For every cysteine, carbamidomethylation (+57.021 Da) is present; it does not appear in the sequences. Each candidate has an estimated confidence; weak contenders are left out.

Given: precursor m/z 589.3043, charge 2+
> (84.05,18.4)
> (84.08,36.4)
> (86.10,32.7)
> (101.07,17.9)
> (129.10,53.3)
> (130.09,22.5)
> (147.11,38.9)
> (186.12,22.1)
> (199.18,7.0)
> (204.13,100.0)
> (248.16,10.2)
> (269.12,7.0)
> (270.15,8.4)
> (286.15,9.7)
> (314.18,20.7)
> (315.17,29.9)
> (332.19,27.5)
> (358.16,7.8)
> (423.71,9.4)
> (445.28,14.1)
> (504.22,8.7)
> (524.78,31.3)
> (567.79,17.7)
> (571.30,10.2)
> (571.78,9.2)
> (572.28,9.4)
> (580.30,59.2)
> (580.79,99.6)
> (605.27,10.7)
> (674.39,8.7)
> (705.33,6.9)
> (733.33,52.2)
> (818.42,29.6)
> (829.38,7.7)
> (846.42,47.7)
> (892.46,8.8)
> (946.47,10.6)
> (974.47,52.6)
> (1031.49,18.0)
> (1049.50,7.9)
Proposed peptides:
- ERSMTQLQGK (confidence 99%)
Molecular formula: C47H84N16O17S
Theoretical neutral mass: 1176.5921 Da
Precursor error: +1.6 ppm
Bonds covered: 8 of 9
From protein: Hydroxyproline dehydrogenase (Prodh2, Q8VCZ9)
Protein positions: 311-320
Residues whose order the peaks leave open: S3-M4
Fragment ions: 147.11 = y1 | 204.13 = y2 | 332.19 = y3 | 445.28 = y4 | 674.39 = y6 | 892.46 = y8 | 524.78 = y9++ | 286.15 = b2 | 504.22 = b4 | 605.27 = b5 | 733.33 = b6 | 846.42 = b7 | 423.71 = b7++ | 974.47 = b8 | 1031.49 = b9 | 129.10 = y1-H2O | 130.09 = y1-NH3 | 186.12 = y2-H2O | 314.18 = y3-H2O | 315.17 = y3-NH3 | 269.12 = b2-NH3 | 358.16 = b6-H2O++ | 829.38 = b7-NH3 | 705.33 = a6 | 818.42 = a7 | 946.47 = a8 | 580.30 = precursor-H2O++ | 580.79 = precursor-NH3++ | 84.05 = imm(E-H2O) | 84.08 = imm(K-NH3) | 86.10 = imm(L/I) | 101.07 = imm(Q)

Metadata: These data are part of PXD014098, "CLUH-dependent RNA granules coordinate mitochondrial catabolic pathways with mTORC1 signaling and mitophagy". The biological material was derived from Mus musculus. The sample: material: primary hepatocytes; genotype: liver-specific Cluh knockout. Proteolysis was carried out with trypsin. Mass spectrometer Q Exactive, fragmentation HCD.